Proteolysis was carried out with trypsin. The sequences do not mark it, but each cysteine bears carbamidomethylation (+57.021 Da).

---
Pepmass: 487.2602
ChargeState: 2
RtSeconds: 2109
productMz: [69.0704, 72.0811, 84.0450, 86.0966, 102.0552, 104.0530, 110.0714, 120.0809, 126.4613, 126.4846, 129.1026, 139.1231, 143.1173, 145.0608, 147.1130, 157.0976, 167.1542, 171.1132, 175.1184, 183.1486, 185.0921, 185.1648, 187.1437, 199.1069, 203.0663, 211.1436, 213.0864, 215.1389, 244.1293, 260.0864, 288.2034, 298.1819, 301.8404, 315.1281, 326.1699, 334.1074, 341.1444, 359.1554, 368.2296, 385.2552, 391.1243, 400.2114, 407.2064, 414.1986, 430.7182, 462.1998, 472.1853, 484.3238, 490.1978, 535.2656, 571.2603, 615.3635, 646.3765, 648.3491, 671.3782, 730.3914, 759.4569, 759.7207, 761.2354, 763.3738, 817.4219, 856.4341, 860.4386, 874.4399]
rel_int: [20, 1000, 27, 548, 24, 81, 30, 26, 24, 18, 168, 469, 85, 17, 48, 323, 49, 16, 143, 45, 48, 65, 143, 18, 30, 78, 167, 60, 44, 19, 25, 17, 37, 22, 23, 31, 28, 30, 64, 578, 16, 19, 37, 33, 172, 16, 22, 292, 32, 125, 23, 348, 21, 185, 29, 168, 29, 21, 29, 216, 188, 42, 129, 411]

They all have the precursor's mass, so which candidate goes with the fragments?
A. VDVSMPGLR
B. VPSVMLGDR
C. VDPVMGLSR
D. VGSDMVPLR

Option D.

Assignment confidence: 0.99
Peak identities: 72.0811 imm. V, 86.0966 imm. L/I, 104.0530 imm. M, 129.1026 a2, 145.0608 internal GS, 157.0976 b2, 175.1184 y1, 183.1486 internal PL-CO, 203.0663 internal SD, 211.1436 internal PL, 244.1293 b3, 260.0864 internal GSD, 288.2034 y2, 334.1074 internal SDM, 341.1444 b4-H2O, 359.1554 b4, 368.2296 y3-NH3, 385.2552 y3, 400.2114 y7-H2O 2+, 462.1998 a5, 472.1853 b5-H2O, 484.3238 y4, 490.1978 b5, 615.3635 y5, 730.3914 y6, 817.4219 y7, 856.4341 y8-H2O, 874.4399 y8